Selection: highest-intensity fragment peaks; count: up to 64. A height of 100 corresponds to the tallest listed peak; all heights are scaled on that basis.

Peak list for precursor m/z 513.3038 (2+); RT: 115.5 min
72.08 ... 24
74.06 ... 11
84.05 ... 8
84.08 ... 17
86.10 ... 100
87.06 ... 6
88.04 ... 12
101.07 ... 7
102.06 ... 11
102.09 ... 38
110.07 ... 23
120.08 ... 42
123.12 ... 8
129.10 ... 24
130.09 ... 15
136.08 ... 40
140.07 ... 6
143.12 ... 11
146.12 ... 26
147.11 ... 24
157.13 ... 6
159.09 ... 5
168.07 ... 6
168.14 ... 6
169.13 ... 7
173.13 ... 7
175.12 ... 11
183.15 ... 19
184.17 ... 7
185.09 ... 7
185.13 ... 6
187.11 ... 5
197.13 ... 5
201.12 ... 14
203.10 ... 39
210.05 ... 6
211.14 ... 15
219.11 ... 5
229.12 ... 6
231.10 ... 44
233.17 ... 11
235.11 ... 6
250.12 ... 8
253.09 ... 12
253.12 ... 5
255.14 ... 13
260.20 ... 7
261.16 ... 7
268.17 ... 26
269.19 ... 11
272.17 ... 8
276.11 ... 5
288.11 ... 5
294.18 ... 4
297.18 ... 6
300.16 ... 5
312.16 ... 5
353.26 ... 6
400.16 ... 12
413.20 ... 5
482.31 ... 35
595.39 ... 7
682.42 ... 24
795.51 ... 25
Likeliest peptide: TELSLPLPR
Confidence: very strong, 99%
Mods: none | Monoisotopic mass: 1024.5917 Da | Mass error: +1.3 ppm | Cleavages seen: 6 of 8 | Protein match: ATP-dependent RNA helicase (CELE_F55F8.2, P91340) | Protein's organism: Caenorhabditis elegans | Residues the ladder does not order: T1-E2, P6-L7
Annotated peaks:
175.12 → y1
272.17 → y2
482.31 → y4
595.39 → y5
682.42 → y6
795.51 → y7
231.10 → b2
255.14 → y2-NH3
413.20 → b4-H2O
74.06 → a1
203.10 → a2
84.05 → E-H2O immonium
86.10 → L/I immonium
102.06 → E immonium

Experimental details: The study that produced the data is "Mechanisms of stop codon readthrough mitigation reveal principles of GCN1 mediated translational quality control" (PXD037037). The study covers Caenorhabditis elegans and Homo sapiens. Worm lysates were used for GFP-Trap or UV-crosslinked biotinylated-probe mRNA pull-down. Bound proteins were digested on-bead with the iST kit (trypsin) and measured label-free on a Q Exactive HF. The protein sample was treated with trypsin for digestion. These are HCD spectra acquired on Q Exactive HF.